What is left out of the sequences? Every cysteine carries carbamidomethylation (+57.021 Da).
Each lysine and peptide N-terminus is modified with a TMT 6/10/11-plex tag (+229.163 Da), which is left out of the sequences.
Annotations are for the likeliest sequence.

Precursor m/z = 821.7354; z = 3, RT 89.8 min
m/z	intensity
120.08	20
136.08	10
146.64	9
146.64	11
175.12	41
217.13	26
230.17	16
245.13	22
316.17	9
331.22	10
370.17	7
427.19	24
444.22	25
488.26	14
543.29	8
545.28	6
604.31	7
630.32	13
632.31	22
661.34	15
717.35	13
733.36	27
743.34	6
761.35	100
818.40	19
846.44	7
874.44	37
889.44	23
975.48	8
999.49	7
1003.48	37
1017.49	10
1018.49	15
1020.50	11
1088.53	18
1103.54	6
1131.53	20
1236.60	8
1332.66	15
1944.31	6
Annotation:
175.12,y1 +R
444.22,y4 +GPD
543.29,y5 +V
630.32,y6 +S
717.35,y7 +S
818.40,y8 +T
889.44,y9 +A
1017.49,y10 +Q
1088.53,y11 +A
1332.66,y13 +PF
488.26,b2 +EE
545.28,b3 +G
632.31,b4 +S
761.35,b5 +E
874.44,b6 +L
1003.48,b7 +E
1131.53,b8 +Q
370.17,y3-NH3
427.19,y4-NH3
999.49,y10-H2O
743.34,b5-H2O
331.22,a1
604.31,a4
733.36,a5
846.44,a6
975.48,a7
1103.54,a8
217.13,internal-PF-CO
245.13,internal-PF
316.17,internal-PFA
120.08,F immonium
230.17,intact tag
Ranking:
- EEGSELEQPFAQATSSVGPDR: firm
Modified residues: only the fixed ones
Explained intensity: 88%
Cleavages seen: 16 of 20
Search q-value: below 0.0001
Observed mass: 2462.184 Da
Residues whose order the peaks leave open: E1-E2, P9-F10, G18-D20

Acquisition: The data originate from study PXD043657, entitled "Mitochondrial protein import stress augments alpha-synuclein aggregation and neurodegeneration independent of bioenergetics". The sample material stems from Mus musculus. The sample: material: spinal cord, Triton X-100 insoluble fraction; extract: 0.5% Triton X-100 insoluble fraction. Proteins were digested with trypsin. Recorded on Orbitrap Fusion Lumos.